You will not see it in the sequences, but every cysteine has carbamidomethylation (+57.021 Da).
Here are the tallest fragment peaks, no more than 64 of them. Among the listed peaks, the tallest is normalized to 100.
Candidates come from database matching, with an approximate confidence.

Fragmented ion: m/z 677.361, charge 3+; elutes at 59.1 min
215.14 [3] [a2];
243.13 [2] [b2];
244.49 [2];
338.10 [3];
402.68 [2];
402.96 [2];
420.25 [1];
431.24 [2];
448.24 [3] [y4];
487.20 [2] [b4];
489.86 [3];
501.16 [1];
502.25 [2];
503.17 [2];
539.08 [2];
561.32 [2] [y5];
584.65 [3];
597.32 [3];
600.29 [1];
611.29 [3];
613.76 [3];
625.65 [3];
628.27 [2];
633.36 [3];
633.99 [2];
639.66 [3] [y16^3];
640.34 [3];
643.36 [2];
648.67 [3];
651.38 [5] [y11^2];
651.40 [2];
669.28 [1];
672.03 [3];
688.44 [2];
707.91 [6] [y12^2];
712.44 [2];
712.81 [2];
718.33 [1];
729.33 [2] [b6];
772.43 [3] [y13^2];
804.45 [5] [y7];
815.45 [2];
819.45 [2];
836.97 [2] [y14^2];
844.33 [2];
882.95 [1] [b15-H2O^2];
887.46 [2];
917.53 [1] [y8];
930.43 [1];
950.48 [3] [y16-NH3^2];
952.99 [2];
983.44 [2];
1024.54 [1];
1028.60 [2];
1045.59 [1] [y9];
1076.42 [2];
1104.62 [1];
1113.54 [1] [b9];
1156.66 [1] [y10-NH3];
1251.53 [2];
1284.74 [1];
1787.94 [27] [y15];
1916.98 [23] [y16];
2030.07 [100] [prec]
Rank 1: IEDEEIQKQIDKLEATK (firm)
Bond coverage: 11 of 16; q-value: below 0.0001; Species: Flavobacterium johnsoniae; Precursor neutral mass: 2029.061 Da; Order taken from the database: Q7-K8, D11-K12, E14-K17

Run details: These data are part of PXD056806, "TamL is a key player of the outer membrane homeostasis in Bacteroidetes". The sample derives from Flavobacterium johnsoniae. The sample: medium: CYE medium. The proteins had been digested by trypsin. The mass spectrometer used for acquisition was timsTOF Pro.